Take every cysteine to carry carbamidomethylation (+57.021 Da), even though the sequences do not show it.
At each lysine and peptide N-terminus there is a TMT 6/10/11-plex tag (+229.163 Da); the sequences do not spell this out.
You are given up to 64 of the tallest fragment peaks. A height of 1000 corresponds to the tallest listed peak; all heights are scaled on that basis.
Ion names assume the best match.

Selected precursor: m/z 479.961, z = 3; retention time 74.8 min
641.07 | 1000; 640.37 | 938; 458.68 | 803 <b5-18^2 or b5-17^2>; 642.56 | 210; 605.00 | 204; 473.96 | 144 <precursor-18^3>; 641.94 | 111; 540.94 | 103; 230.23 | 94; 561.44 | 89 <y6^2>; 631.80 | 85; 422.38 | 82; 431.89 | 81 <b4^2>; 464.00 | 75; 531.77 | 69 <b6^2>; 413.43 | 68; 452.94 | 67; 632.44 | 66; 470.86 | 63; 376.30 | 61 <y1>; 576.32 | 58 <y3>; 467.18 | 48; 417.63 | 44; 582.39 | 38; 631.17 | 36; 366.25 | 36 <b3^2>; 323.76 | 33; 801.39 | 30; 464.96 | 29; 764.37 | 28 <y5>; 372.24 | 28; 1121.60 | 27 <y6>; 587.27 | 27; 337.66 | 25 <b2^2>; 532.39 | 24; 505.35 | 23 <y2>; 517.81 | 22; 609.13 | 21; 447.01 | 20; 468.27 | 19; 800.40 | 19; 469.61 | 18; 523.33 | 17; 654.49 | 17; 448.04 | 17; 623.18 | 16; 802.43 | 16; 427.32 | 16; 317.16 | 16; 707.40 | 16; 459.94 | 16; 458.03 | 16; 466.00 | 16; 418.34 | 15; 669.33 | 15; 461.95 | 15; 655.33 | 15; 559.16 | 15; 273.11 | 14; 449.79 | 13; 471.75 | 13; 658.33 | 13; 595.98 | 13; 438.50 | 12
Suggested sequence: SKGMAEK
Estimated confidence: almost certain, 99%
Modifications: only the fixed ones | Formula: C54[13C]12H115N12[15N]3O17S | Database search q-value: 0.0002 | Measured neutral mass: 1436.861 Da | Order taken from the database: none

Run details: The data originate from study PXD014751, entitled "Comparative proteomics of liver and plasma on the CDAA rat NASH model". The sample was sourced from Rattus norvegicus. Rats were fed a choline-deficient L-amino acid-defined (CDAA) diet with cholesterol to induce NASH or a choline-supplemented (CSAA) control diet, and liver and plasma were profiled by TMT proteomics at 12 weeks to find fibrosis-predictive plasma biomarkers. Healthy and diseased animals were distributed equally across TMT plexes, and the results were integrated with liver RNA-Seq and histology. Sample conditions: strain: Han Wistar (RjHan:WI); time: 12 weeks on diet; diet: CDAA and CSAA animals mixed in one TMT plex. Proteins were cut into peptides with trypsin. Fragmentation by CID; spectra measured on Orbitrap Fusion Lumos. Fragment tolerance: 0.5 m/z.